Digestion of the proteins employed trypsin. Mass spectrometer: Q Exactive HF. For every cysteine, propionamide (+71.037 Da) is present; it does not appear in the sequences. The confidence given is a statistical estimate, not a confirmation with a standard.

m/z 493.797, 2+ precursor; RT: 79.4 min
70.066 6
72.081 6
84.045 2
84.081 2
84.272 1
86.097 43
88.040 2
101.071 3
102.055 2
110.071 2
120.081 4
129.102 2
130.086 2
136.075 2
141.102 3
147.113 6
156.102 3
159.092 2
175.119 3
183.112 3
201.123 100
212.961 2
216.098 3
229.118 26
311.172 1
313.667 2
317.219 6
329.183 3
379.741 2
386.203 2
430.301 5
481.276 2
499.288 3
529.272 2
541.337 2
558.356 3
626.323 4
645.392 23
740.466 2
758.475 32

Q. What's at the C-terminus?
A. Lysine, i.e. K.

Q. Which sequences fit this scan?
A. DILSQLGIK
Confidence: secure
Also possible: none found

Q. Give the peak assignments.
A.
y1 +K 147.113
y3 +GI 317.219
y4 +L 430.301
y5 +Q 558.356
y6 +S 645.392
y7 +L 758.475
y7++ 379.741
b2 +DI 229.118
y1-H2O 129.102
y1-NH3 130.086
y5-NH3 541.337
y7-H2O 740.466
a1 88.040
a2 201.123
internal-SQ 216.098
internal-LSQ-H2O 311.172
internal-LSQ 329.183
internal-SQLG 386.203
imm Q-NH3 84.045
imm K-NH3 84.081
imm L/I 86.097
imm Q 101.071

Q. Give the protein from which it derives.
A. Serpin A3-7 (SERPINA3-7, A2I7N3), residues 322 to 330 (shared; other genes: 2).

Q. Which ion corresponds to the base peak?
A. Peak m/z 201.123 -> a2: the first 2 residues (DI), charge 1+, minus CO.

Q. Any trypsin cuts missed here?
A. Missed sites: 0.